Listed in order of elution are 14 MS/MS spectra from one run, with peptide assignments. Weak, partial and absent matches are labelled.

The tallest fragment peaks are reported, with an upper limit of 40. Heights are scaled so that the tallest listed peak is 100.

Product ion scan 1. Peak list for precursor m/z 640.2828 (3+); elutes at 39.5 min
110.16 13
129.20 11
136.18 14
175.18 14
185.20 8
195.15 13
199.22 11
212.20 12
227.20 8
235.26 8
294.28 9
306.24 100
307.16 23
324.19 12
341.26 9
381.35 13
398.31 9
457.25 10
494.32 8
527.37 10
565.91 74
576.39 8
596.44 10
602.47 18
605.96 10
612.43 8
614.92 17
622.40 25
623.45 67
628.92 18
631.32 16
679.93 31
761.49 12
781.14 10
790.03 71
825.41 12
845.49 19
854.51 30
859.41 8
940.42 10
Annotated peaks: y1 +R (175.18); y2 +M (306.24); y9(2+) (565.91); y10(2+) +N[+0.9840] (623.45); y11(2+) +I (679.93); y13(2+) +GY (790.03); y14(2+) +E (854.51); y15(3+) +P (602.47); b2 +NP (212.20); b3 +E (341.26); b4 +G (398.31); y13-H2O(2+) (781.14); y14-H2O(2+) (845.49); b2-NH3 (195.15); b3-NH3 (324.19); b13-H2O(3+) (494.32); y12(2+) or a7 (761.49); imm(H) (110.16); imm(Y) (136.18)
Peptide: NPEGYIN[+0.9840]GREEHTDMR
P(correct): 90%
Other possibilities: nothing close
Modifications: deamidation on N7
Calculated monoisotopic mass: 1917.8275 Da
Precursor mass error: -0.5 ppm

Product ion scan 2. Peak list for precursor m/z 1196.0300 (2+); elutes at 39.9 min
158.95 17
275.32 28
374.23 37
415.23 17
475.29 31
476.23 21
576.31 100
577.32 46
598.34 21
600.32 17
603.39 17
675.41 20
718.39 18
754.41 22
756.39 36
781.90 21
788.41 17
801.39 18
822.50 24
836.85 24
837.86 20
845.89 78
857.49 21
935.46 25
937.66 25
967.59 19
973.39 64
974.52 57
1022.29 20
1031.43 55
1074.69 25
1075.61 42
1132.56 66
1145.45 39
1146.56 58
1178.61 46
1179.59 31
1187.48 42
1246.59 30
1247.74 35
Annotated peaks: y3 +GAK (275.32); y4 +V (374.23); y7 +SWA (718.39); y10 +RAE (1074.69); y12 +GD (1246.59); y16(2+) (845.89); y19(2+) +QQD (1031.43); b8 (973.39); b10 +GN[+0.9840] (1145.45); p-H2O(2+) (1187.48); imm(W) (158.95)
Peptide: TNDQQDRDGN[+0.9840]GDRAESWAVGAK
P(correct): 40%
Other possibilities: nothing close

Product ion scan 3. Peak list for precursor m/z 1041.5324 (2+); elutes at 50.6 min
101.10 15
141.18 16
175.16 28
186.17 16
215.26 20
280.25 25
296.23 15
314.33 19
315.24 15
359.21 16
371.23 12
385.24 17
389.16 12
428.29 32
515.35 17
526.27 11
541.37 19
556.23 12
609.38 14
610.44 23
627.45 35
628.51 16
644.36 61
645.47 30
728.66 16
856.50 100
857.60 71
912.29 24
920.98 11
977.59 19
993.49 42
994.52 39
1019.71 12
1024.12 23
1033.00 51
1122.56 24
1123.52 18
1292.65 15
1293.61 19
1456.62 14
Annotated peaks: y1 +R (175.16); y3 +AL (359.21); y5 +GV (515.35); y6 +E (644.36); y8 +PD (856.50); y9 +H (993.49); y10 +E (1122.56); y12 +GI (1292.65); y13(2+) +Y (728.66); b3 +EIQ (371.23); b4 +K[+57.0215] (556.23); b5 +A (627.45); b5-H2O (609.38); b5-NH3 (610.44); a2 (215.26); p-H2O(2+) (1033.00); b5 M+1 (628.51); y6 M+1 (645.47); y8 M+1 (857.60); y10 M+1 (1123.52)
Peptide: EIQK[+57.0215]AYGIEHPDEGVALR
P(correct): 70%
Other possibilities: nothing close

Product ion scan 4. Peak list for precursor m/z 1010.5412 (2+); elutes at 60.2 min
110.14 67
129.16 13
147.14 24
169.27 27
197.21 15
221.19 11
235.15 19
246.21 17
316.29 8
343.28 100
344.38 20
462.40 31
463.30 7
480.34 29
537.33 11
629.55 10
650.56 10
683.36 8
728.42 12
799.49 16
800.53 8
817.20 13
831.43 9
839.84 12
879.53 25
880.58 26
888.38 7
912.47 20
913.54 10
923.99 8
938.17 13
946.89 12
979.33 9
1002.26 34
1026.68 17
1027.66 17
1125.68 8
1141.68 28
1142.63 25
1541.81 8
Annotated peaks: y1 +K (147.14); y2 +V (246.21); y3 +P (343.28); y4 +H (480.34); y8 (879.53); b5 (629.55); b6 +V (728.42); b7 +A (799.49); b8 +L (912.47); b9 +N (1026.68); b10 +N[+0.9840] (1141.68); b12(2+) +GT (650.56); b16(2+) (888.38); y4-H2O (462.40); a1 or y1-H2O (129.16); imm(H) (110.14); b7 M+1 (800.53); b8 M+1 (913.54); b10 M+1 (1142.63)
Peptide: RNMINVALNN[+0.9840]GTLQHPVK
P(correct): 95%
Other possibilities: nothing close
Modifications: deamidation on N10
Calculated monoisotopic mass: 2019.0684 Da
Precursor mass error: -0.3 ppm

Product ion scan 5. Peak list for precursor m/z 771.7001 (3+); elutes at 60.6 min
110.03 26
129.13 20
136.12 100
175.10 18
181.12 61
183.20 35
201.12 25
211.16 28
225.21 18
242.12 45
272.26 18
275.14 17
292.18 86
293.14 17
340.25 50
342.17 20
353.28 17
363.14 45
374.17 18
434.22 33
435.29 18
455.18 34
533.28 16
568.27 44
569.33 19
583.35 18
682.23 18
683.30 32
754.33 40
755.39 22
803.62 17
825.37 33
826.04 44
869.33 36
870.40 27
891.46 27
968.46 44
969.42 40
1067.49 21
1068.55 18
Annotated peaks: y1 +R (175.10); y3 +AQ (374.17); y5 +GH (568.27); y6 +N[+0.9840] (683.30); y6(2+) (342.17); y7 +A (754.33); y8 +D (869.33); y9 +V (968.46); y10 +V (1067.49); y16(2+) (825.37); b2 +YQ (292.18); b3 +A (363.14); b4 +A (434.22); b5 +V (533.28); b2-NH3 (275.14); imm(H) (110.03); imm(Y) (136.12); y5 M+1 (569.33); y7 M+1 (755.39); y10 M+1 (1068.55)
Peptide: YQAAVMPLEDGAVVDAN[+0.9840]GHAQR
P(correct): 80%
Other possibilities: nothing close

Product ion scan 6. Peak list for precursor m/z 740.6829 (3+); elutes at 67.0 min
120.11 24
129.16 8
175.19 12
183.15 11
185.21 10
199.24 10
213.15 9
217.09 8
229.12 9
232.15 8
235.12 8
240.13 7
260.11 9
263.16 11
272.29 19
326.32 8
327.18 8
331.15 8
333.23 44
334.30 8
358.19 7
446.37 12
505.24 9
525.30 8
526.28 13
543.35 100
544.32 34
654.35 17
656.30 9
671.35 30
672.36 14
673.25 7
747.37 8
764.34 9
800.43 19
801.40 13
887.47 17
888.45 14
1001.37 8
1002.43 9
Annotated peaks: y1 +R (175.19); y3 +GT (333.23); y4 +I (446.37); y5 +P (543.35); y5(2+) (272.29); y6 +Q (671.35); y7 +E (800.43); y8 +S (887.47); y9 +N[+0.9840] (1002.43); b2 +FD (263.16); b5 +GNA (505.24); b7 +C[+57.0215]V (764.34); y5-H2O (525.30); y5-NH3 (526.28); y6-NH3 (654.35); y6-H2O(2+) (327.18); b7-NH3 (747.37); a2 (235.12); imm(F) (120.11); y5 M+1 (544.32)
Peptide: FDGNAC[+57.0215]VILNNN[+0.9840]SEQPIGTR
P(correct): 15%
Other possibilities: FDGNAC[+57.0215]VILNN[+0.9840]NSEQPIGTR (prob. 10%); FDGNAC[+57.0215]VILN[+0.9840]NNSEQPIGTR (prob. 10%)

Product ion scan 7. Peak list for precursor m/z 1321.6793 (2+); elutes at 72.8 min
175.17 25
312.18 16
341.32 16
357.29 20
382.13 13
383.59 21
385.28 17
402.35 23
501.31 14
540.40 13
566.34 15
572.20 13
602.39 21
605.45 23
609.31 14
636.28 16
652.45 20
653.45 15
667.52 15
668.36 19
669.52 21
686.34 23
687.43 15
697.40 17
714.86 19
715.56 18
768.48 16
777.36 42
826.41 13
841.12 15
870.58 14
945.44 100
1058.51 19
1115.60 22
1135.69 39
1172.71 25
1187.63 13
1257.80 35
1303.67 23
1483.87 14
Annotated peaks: y5 (605.45); y7 +TA (777.36); y9 +PA (945.44); y10 +L (1058.51); y11 +G (1115.60); y12 +G (1172.71); y15 +PLT (1483.87); b4 (402.35); b5 +V (501.31); b6 +T (602.39); b7 +L (715.56); b4-NH3 (385.28); b7-H2O (697.40); b8-H2O (768.48); b9-NH3 (826.41)
Peptide: TNGEVTLAGGATSPLTGGLPATATE[+14.0157]DVK
P(correct): 30%
Other possibilities: TNGEVTLAGGATSPLTGGLPATATED[+14.0157]VK (prob. 5%)

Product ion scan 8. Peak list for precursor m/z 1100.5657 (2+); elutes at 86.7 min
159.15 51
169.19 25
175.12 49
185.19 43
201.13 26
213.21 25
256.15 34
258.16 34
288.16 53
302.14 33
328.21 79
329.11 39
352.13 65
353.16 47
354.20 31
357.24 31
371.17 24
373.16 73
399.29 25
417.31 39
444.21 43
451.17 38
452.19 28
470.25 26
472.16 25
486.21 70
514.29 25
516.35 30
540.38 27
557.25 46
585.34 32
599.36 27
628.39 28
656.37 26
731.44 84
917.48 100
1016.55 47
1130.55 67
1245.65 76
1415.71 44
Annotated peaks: y1 +R (175.12); y2 +L (288.16); y3 +E (417.31); y4 +V (516.35); y6 +SQ (731.44); y8 +SV (917.48); y9 +V (1016.55); y10 +N (1130.55); y11 +N[+0.9840] (1245.65); y13 +GL (1415.71); b2 +VL (213.21); b3 +D (328.21); b4 +W (514.29); b5 +A (585.34); b6 +A (656.37); y3-H2O (399.29); a2 (185.19); a6 (628.39); imm(W) (159.15)
Peptide: VLDWAAEGLN[+0.9840]NVSVSQVELR
P(correct): 80%
Other possibilities: VLDWAAEGLNN[+0.9840]VSVSQVELR (prob. 20%)

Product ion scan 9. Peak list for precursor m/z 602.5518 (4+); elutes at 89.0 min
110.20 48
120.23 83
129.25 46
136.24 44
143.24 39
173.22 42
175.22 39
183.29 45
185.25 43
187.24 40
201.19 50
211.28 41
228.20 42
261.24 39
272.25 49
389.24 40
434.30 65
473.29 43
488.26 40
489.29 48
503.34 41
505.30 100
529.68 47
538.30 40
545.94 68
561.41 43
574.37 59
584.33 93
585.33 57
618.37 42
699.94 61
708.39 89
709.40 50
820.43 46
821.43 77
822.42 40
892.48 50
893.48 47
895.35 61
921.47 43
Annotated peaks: y1 +R (175.22); y3 +MQ (434.30); y4 +A (505.30); y5 +L (618.37); y8 +ATM (921.47); y12(2+) (699.94); b2 +AE (201.19); b3 +A (272.25); b5 +HE (538.30); a2 (173.22); b8 or b16(2+) (895.35); imm(H) (110.20)
Peptide: AEAHEIDELNILHATMLAMQR as its M+1 isotope
P(correct): 95%
Other possibilities: nothing close
Modifications: none
Calculated monoisotopic mass: 2405.1831 Da
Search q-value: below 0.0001

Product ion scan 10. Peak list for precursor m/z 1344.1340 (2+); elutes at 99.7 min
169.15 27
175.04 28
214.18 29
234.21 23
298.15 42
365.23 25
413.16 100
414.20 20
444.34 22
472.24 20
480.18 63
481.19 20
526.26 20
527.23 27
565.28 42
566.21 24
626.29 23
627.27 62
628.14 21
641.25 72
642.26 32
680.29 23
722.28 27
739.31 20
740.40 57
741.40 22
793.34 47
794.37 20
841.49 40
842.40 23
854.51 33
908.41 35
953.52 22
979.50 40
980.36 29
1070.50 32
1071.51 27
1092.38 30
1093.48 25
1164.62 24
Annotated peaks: y1 +R (175.04); y4 +TC[+57.0215]E (565.28); y5 +D (680.29); y6 +L (793.34); y7 +D (908.41); y8 +A (979.50); b2 +VN (214.18); b6 (626.29); b7 +I (739.31); b8 +D (854.51); b9 +V (953.52); b4-NH3 (365.23); b7-NH3 (722.28); b11-NH3 (1164.62); y6 M+1 (794.37); y8 M+1 (980.36)
Peptide: VNPAEDIDVIN[+0.9840]TELALADLDTC[+57.0215]ER
P(correct): 40%
Other possibilities: nothing close

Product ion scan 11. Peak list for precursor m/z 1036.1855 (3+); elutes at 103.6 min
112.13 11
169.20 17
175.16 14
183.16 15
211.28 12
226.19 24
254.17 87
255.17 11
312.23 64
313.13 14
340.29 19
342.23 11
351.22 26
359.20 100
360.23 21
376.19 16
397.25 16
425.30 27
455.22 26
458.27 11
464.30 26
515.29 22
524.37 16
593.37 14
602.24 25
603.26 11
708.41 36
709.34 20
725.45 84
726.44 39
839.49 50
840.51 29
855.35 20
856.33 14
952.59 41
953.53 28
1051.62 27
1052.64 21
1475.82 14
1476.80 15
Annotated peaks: y1 +R (175.16); y3 +PS (359.20); y4 +V (458.27); y5 +G (515.29); y7 +PL (725.45); y8 +N (839.49); y9 +L (952.59); y10 +V (1051.62); y14 (1475.82); b2 +[+26.0157]-IN (254.17); b3 +P (351.22); b4 +I (464.30); b5 +E (593.37); b6 +D (708.41); b7 +M[+15.9949] (855.35); y3-NH3 (342.23); a1 (112.13); a2 (226.19); y3 M+1 (360.23); b6 M+1 (709.34); y7 M+1 (726.44); y8 M+1 (840.51); y9 M+1 (953.53); y10 M+1 (1052.64); y14 M+1 (1476.80)
Peptide: [+26.0157]-INPIEDM[+15.9949]PYDENGTPVDIVLNPLGVPSR
P(correct): 90%
Other possibilities: nothing close
Modifications: an acetaldehyde adduct on the N-terminus and oxidation on M7
Calculated monoisotopic mass: 3105.5329 Da
Precursor mass error: +0.6 ppm
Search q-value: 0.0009

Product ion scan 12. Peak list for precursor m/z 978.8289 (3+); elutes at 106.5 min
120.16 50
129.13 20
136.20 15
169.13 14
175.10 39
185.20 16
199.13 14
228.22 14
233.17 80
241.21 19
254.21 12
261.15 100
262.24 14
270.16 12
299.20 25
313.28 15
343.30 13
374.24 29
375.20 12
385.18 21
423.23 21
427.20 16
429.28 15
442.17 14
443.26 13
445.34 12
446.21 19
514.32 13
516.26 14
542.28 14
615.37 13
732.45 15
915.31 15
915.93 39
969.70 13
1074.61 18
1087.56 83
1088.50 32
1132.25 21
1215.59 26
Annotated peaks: y1 +R (175.10); y6 (732.45); y9 +PEE (1087.56); y10 +K (1215.59); y16(2+) (915.93); y19(2+) +GFN (1074.61); y20(2+) +N[+0.9840] (1132.25); b2 +FL (261.15); b3 +L (374.24); b4 +A (445.34); y3-H2O (385.18); b4-H2O (427.20); b5-NH3 (542.28); a2 (233.17); imm(F) (120.16); y9 M+1 (1088.50)
Peptide: FLLANLN[+0.9840]GFNPATDMVKPEEMVVLDR
P(correct): 70%
Other possibilities: nothing close

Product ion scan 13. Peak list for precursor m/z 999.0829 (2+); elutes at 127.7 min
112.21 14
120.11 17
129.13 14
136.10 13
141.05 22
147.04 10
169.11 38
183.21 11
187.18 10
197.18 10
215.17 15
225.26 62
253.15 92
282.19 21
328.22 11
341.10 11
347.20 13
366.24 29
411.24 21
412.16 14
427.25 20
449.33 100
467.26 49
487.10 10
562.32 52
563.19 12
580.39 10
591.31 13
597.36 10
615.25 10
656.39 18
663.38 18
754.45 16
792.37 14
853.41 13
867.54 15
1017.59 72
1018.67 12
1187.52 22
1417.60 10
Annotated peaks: y1 +K (147.04); y3 +TV (347.20); y5 +ML (591.31); y9 (1017.59); y11 +GI (1187.52); y13 +TE (1417.60); b2 +[+26.0157]-LI (253.15); b3 +I (366.24); b4 +T (467.26); b5 +I (580.39); b8 +TEG (867.54); y1-H2O (129.13); b4-H2O (449.33); b5-H2O (562.32); b6-H2O (663.38); b7-H2O (792.37); a1 (112.21); a2 (225.26); b5-H2O M+1 (563.19); y9 M+1 (1018.67)
Peptide: [+26.0157]-LIITITEGIPTLDMLTVK
P(correct): 90%
Other possibilities: nothing close
Modifications: an acetaldehyde adduct on the N-terminus
Calculated monoisotopic mass: 1996.1530 Da
Precursor mass error: -0.9 ppm
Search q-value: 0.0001

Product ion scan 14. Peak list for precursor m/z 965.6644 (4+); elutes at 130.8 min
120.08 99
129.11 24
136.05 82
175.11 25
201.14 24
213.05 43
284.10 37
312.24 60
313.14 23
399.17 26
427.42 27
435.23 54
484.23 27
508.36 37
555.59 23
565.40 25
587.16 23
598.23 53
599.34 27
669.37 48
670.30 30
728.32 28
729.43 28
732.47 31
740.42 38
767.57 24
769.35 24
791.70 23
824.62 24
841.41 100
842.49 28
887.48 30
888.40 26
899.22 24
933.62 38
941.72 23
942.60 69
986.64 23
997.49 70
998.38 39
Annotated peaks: y4 (435.23); y5 +Y (598.23); y6 +A (669.37); y7 +A (740.42); y8 +T (841.41); y10 +GV (997.49); y14(2+) (732.47); y1-H2O (129.11); imm(F) (120.08); imm(Y) (136.05); y5 M+1 (599.34); y8 M+1 (842.49); y10 M+1 (998.38)
Peptide: NQDNHSINSQN[+0.9840]GDGVGYTMAYEFDGFGVTAAYSNSK
P(correct): 30%
Other possibilities: N[+0.9840]QDNHSINSQNGDGVGYTMAYEFDGFGVTAAYSNSK (prob. 10%); NQDN[+0.9840]HSINSQNGDGVGYTMAYEFDGFGVTAAYSNSK (prob. 5%); NQDNHSIN[+0.9840]SQNGDGVGYTMAYEFDGFGVTAAYSNSK (prob. 5%)

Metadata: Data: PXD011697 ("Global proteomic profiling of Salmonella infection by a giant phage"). The sample is from Salmonella phage SPN3US. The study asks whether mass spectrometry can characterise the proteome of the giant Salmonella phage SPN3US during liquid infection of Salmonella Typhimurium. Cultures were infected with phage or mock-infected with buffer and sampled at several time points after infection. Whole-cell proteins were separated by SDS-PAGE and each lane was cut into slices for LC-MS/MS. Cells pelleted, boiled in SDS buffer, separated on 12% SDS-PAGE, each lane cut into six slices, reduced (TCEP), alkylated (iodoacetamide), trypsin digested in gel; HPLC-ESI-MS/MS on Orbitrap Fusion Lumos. Digest: trypsin. What were the spectra measured on? Orbitrap Fusion Lumos. Fragment masses are of low resolution, good to about 0.5 m/z.